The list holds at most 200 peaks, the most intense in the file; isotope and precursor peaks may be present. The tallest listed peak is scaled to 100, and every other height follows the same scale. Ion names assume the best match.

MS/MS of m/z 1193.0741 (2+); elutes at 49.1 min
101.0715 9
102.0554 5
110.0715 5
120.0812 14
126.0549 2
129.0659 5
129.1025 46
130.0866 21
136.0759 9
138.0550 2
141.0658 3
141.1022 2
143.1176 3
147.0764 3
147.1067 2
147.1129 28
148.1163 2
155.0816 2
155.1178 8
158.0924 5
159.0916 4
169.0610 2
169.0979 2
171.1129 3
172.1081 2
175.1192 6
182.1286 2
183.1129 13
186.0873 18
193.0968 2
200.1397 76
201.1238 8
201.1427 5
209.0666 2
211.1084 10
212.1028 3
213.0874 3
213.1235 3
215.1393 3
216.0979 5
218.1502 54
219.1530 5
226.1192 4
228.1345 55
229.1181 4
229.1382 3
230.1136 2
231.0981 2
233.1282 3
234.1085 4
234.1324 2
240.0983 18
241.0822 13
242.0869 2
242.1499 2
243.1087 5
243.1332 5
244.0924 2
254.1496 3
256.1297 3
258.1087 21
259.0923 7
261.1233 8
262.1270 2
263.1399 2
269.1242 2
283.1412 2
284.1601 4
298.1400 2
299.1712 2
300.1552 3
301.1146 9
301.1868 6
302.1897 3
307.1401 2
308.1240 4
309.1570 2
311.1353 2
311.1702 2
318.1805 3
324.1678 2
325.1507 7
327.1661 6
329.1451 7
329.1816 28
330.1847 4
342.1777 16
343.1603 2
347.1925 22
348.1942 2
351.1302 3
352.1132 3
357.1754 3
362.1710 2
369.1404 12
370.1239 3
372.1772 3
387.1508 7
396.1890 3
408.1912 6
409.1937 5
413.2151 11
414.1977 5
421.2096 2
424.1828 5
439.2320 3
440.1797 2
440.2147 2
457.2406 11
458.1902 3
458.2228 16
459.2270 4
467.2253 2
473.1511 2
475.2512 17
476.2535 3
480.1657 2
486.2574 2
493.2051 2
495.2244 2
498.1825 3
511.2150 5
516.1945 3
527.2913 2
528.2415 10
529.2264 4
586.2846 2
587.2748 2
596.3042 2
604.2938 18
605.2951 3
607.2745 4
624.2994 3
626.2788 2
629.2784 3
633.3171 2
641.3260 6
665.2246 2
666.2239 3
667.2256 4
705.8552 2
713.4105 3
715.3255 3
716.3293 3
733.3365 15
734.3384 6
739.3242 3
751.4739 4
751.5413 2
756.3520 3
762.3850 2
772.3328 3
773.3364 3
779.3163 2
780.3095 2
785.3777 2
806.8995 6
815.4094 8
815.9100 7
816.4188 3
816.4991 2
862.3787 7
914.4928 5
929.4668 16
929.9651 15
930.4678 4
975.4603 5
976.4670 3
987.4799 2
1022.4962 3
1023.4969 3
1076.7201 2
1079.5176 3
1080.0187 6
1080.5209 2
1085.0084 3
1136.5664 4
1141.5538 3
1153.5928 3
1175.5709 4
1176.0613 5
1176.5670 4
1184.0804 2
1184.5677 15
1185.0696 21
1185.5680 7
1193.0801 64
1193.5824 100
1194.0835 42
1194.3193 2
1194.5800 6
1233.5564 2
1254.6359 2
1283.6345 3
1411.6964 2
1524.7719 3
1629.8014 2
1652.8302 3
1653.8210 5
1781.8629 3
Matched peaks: 147.11: y1+, 218.15: y2+, 347.19: y3+, 475.25: y4+, 604.29: y5+, 733.34: y6+, 862.38: y7+, 975.46: y8+, 1629.80: y13+, 815.41: y13++, 929.47: y15++, 1022.50: y17++, 1079.52: y18++, 228.13: b2+, 342.18: b3+, 413.22: b4+, 528.24: b5+, 641.33: b6+, 756.35: b7+, 1153.59: b10+, 705.86: b12++, 1652.83: b14+, 1781.86: b15+, 129.10: y1-H2O+, 130.09: y1-NH3+, 201.12: y2-NH3+, 329.18: y3-H2O+, 457.24: y4-H2O+, 458.22: y4-NH3+, 586.28: y5-H2O+, 715.33: y6-H2O+, 806.90: y13-NH3++, 211.11: b2-NH3+, 324.17: b3-H2O+, 325.15: b3-NH3+, 396.19: b4-NH3+, 511.22: b5-NH3+, 624.30: b6-NH3+, 739.32: b7-NH3+, 1136.57: b10-NH3+, 200.14: a2+, 1184.08: prec-H2O++, 1184.57: prec-NH3++, 1193.08: prec++, 158.09: int(NA-CO), 186.09: int(NA), 215.14: int(LE-CO), 216.10: int(DQ-CO), 229.12: int(DL), 230.11: int(EQ-CO), 231.10: int(EE-CO), 240.10: int(EQ-H2O), 241.08: int(EE-H2O), 242.15: int(QL), 243.13: int(LE), 244.09: int(DQ), 258.11: int(EQ), 259.09: int(EE), 299.17: int(LNA), 300.16: int(ADL), 301.11: int(NAD), 311.14: int(QEA-H2O), 329.15: int(QEA), 357.18: int(LDQ), 369.14: int(EEQ-H2O), 372.18: int(LEE), 387.15: int(EEQ), 414.20: int(LNAD), 458.19: int(EQEA), 516.19: int(EEEQ), 527.29: int(QLRE), 101.07: immonium Q, 102.06: immonium E, 148.12: y1+ 13C, 201.14: a2+ 13C, 219.15: y2+ 13C, 229.14: b2+ 13C, 242.09: int(EE-H2O) 13C, 330.18: y3-H2O+ 13C, 348.19: y3+ 13C, 459.23: y4-NH3+ 13C, 476.25: y4+ 13C, 605.30: y5+ 13C, 716.33: y6-H2O+ 13C, 734.34: y6+ 13C, 815.91: y13++ 13C, 816.42: y13++ 13C2, 929.97: y15++ 13C, 930.47: y15++ 13C2, 976.47: y8+ 13C, 1080.02: y18++ 13C, 1080.52: y18++ 13C2, 1185.07: prec-NH3++ 13C, 1185.57: prec-NH3++ 13C2, 1193.58: prec++ 13C, 1194.08: prec++ 13C2, 1194.58: prec++ 13C3, 1653.82: b14+ 13C
Sequence: NLNADLDQLREQLEEEQEAK
Reliability: 50%
Other possibilities: NLNADLDQIREQLEEEQEAK (prob. 50%)

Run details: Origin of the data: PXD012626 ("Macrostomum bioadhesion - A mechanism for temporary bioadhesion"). Material from Macrostomum lignano was analysed. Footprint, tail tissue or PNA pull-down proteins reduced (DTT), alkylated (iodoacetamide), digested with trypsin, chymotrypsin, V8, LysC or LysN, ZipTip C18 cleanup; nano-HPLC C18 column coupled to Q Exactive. Recorded for this sample: strain: DV1. The digestion used trypsin. Spectra were recorded on Q Exactive using HCD fragmentation.